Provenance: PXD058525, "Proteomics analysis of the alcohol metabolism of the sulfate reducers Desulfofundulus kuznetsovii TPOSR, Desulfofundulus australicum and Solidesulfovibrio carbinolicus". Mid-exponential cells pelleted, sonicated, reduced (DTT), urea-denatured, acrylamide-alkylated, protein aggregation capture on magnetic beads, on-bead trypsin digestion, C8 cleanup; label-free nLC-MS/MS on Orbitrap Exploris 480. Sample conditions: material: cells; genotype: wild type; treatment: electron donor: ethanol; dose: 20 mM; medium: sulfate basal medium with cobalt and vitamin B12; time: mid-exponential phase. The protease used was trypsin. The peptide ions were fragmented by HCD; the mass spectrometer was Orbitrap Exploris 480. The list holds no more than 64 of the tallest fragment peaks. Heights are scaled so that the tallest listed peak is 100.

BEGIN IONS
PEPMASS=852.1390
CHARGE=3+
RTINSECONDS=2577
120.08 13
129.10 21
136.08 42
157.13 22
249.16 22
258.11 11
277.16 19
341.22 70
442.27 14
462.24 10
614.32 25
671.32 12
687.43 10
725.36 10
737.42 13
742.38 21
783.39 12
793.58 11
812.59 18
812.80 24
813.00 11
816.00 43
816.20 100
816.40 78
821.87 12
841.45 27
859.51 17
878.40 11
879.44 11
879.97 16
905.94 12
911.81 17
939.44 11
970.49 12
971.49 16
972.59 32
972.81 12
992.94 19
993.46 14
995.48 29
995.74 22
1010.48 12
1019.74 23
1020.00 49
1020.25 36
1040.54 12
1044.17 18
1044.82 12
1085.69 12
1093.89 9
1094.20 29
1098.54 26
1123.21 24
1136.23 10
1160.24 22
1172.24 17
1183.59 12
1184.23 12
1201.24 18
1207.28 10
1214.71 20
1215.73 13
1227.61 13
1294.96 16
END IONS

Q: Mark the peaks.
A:
mz,ion
341.22,y3
442.27,y4
614.32,y6
742.38,y7
841.45,y8
970.49,y9
1098.54,y10
1227.61,y11
687.43,b7
859.51,b9
972.59,b10
1085.69,b11
1214.71,b12
129.10,y1-H2O
725.36,y7-NH3
783.39,y14-NH3++
120.08,F immonium

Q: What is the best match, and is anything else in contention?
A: {"KAFLVGAATIIELEQEVQGDTPPK": "99%"}

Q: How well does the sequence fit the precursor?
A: The error is +10.2 ppm relative to the theoretical m/z of 852.1303.

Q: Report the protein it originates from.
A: Uncharacterized protein (C3Y92_05085, A0A4P6HZ48, Solidesulfovibrio carbinolicus), residues 47 to 70.